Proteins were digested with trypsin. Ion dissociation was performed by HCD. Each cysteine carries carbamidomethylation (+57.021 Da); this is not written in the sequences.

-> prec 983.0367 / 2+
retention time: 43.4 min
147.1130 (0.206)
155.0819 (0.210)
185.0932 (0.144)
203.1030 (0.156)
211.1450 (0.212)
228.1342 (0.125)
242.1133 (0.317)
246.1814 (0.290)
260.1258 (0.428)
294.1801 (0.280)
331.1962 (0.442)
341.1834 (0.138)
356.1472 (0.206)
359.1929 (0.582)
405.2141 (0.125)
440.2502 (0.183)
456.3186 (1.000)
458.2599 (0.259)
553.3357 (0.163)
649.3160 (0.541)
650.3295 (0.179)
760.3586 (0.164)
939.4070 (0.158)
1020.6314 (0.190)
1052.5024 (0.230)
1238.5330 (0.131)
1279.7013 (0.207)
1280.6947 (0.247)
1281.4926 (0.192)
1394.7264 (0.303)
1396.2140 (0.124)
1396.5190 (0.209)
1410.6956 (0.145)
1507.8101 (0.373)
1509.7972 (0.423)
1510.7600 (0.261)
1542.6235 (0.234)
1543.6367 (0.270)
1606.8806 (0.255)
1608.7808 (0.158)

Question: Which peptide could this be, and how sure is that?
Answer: TTGVVLDSGDGVTHAVPIVK
Confidence: 0.99

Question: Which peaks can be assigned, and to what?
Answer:
y1	147.11
b2-H2O	185.09
b2	203.10
PI internal	211.15
b3-H2O	242.11
y2	246.18
b3	260.13
a4	331.20
b4-H2O	341.18
b4	359.19
b5-H2O	440.25
y4	456.32
b5	458.26
b6-H2O	553.34
y13	1279.70
y13 M+1	1280.69
y14	1394.73
b15	1410.70
y15	1507.81
y16	1606.88

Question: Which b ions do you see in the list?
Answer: b2, b3, b4, b5 and b15.

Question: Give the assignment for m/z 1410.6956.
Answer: m/z 1410.6956 is labelled b15, which refers to the first 15 residues (TTGVVLDSGDGVTHA), charge 1+.

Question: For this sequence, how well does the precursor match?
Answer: Taking 983.0362 as the calculated m/z, the error equals +0.5 ppm.

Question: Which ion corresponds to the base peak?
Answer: The peak at m/z 456.3186 is the ion y4, which here means the last 4 residues (PIVK), charge 1+.